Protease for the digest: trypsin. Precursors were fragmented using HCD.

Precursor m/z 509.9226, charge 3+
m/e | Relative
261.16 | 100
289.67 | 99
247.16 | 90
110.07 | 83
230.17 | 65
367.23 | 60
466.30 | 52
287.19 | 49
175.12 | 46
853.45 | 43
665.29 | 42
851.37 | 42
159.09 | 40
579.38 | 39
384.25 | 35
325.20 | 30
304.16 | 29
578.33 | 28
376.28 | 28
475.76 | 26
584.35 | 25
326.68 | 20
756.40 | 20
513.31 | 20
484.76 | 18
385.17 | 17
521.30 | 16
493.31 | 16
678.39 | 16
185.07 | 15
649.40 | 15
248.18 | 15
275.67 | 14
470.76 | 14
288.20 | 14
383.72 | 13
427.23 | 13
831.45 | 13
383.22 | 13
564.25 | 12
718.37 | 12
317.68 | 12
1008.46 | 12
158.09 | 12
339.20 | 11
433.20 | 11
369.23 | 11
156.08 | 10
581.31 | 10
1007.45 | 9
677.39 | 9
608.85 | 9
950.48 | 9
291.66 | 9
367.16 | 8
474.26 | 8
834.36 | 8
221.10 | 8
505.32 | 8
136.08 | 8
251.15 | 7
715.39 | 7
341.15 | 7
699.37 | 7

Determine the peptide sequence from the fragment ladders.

Charge 3+ and m/z 509.9226 put the neutral mass of the precursor at 1526.746 Da.

y series (read from the C-terminus; start 19.018, water plus a proton):
y1 175.12: +156.10 = R
y2 304.16: +129.04 = E
y3 433.20: +129.04 = E
y4 564.25: +131.05 = M
y5 665.29: +101.04 = T
y6 851.37: +186.08 = W
MH+ minus the last y ion: 676.38 = a gap, not read here

b ladder (N-terminus first), start = proton (1.007):
b1 287.19: +286.18 = G with the terminal +229.16
b2 384.25: +97.06 = P
b3 521.30: +137.05 = H
b4 578.33: +57.03 = G
b5 677.39: +99.06 = V

The matched peptide is [+229.1629]-GPHGVWTMEER, calculated mass 1526.750 Da.

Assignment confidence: 0.99
Peaks accounted for: 110.07 = H immonium | 158.09 = y1-NH3 | 159.09 = W immonium | 175.12 = y1 | 230.17 = whole tag | 261.16 = b3(2+) | 287.19 = b1 | 289.67 = b4(2+) | 304.16 = y2 | 339.20 = b5(2+) | 384.25 = b2 | 433.20 = y3 | 493.31 = a3 | 521.30 = b3 | 564.25 = y4 | 578.33 = b4 | 649.40 = a5 | 665.29 = y5 | 677.39 = b5 | 851.37 = y6